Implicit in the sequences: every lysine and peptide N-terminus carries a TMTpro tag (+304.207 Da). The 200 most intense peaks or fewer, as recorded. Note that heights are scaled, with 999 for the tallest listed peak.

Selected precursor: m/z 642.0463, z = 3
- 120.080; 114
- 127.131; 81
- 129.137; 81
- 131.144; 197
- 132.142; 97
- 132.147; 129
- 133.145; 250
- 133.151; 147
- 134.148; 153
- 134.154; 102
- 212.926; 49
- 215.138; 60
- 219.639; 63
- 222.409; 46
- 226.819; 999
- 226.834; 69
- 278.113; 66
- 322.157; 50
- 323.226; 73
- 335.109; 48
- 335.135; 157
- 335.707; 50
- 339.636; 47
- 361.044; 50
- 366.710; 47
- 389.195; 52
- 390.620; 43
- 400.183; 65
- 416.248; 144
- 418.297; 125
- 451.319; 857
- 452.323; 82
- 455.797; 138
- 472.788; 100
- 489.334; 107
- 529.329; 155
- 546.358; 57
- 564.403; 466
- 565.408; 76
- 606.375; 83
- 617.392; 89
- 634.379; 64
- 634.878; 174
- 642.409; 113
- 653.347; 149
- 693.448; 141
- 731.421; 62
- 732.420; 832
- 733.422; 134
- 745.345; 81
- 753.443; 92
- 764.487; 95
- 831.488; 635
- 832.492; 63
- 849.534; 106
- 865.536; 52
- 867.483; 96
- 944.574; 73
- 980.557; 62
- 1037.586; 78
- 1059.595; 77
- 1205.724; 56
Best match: LAGADVIDTAQ[Deamidated]IK
How sure: very strong, 99%
Other possibilities: nothing close
Mods: deamidation on Q11
Formula: C73[13C]14H148N16[15N]4O27
Error: -0.2 ppm
Cleavages seen: 12 of 12
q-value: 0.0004
Observed mass: 1923.117 Da
Residues the ladder does not order: none
Annotation: 127.13 tag reporter; 129.14 tag reporter; 131.14 tag reporter; 132.14 tag reporter; 132.15 tag reporter; 133.15 tag reporter; 133.15 tag reporter; 134.15 tag reporter; 134.15 tag reporter; 418.30 b1; 451.32 y1; 452.32 y1 iso1; 489.33 b2; 546.36 b3; 564.40 y2; 565.41 y2 iso1; 617.39 b4; 693.45 y3; 732.42 b5; 733.42 b5 iso1; 764.49 y4; 831.49 b6; 832.49 b6 iso1; 865.54 y5; 944.57 b7; 980.56 y6; 1059.60 b8

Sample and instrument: The peptides result from digestion with trypsin. The data come from Orbitrap Fusion Lumos.